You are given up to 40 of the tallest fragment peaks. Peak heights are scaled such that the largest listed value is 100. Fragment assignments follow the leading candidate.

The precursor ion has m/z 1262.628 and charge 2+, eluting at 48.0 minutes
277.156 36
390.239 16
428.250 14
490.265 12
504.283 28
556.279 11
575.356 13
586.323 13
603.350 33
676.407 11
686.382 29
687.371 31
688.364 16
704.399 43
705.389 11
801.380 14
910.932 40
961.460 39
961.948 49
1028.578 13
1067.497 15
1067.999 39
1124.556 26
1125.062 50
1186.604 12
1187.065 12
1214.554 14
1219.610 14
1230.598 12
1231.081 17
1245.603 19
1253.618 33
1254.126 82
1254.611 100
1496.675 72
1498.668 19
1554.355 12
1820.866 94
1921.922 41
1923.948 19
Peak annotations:
  1820.866 y16
  1254.126 parent-NH3++
  1496.675 y13
  1125.062 y20++ M+1
  704.399 b6
  1921.922 y17
  910.932 y16++
  961.460 y17++
  277.156 b2
  1253.618 parent-H2O++
  603.350 b5
  687.371 b6-NH3
  686.382 b6-H2O
  504.283 b4
  1124.556 y20++
  390.239 b3
  801.380 y7
  1214.554 y10
  428.250 internal LNVT
  586.323 b5-NH3
  575.356 a5
  1028.578 b9
  676.407 a6
Match: YILNVTPNLPNAFEHGGEFTYK [0.90]
PTMs: none
Bond coverage: 8 of 21
Order not shown by the fragments: Y1-I2, P7-L9, P10-A12, F13-H15, G16-K22

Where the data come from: Sample conditions: run type: standard. Fragmentation by HCD. Source: synthetic peptides.